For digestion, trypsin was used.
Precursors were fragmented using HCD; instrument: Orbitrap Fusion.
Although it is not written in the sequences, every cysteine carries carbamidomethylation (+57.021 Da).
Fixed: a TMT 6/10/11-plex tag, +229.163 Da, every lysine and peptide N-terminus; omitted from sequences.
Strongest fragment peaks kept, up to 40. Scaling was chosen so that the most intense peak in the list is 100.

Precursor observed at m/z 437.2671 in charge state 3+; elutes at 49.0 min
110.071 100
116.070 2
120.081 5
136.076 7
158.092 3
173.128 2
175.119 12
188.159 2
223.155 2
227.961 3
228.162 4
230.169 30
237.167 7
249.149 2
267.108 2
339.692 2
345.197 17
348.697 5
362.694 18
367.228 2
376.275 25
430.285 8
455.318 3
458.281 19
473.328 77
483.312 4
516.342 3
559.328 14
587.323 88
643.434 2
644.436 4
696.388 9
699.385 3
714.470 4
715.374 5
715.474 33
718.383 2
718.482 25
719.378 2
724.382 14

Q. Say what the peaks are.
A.
ion	m/z
H immonium	110.071
b3	587.323
y2	473.328
tag ion	230.169
y1	376.275
b2	458.281
b4++	362.694
b1	345.197
b4	724.382
a3	559.328
a4	696.388
a2	430.285
y2++	237.167
y2-H2O	455.318
int(EH)	267.108

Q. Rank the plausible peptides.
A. DIEHIPK (confident)

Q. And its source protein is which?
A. N-terminal kinase-like protein (yata, Q9VAH7), residues 228 to 234.

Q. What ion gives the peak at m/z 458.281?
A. At m/z 458.281 the ion is b2, which denotes the first 2 residues (DI), charge 1+.

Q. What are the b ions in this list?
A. b1, b2, b3 and b4.

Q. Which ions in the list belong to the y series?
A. y1 and y2.